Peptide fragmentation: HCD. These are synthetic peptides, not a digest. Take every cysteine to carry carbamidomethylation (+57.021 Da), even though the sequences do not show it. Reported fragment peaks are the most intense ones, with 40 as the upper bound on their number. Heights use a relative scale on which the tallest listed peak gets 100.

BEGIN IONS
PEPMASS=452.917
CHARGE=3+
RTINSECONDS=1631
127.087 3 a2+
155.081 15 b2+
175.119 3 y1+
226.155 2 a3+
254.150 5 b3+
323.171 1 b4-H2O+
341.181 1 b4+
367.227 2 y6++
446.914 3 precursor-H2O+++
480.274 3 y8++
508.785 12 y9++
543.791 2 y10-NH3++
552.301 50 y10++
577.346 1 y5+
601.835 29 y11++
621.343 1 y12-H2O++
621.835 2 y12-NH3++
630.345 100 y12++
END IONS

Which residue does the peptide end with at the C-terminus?
R = arginine.

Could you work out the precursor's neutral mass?
The neutral mass is 1355.729 Da, from (m/z − 1.00728) × 3.

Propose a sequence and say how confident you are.
PGVSGPERAAFIR
How sure: very strong

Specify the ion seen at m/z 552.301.
The ion at m/z 552.301 is y10++, corresponding to the last 10 residues (SGPERAAFIR), charge 2+.

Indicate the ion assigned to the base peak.
m/z 630.345 is y12++: the last 12 residues (GVSGPERAAFIR), charge 2+.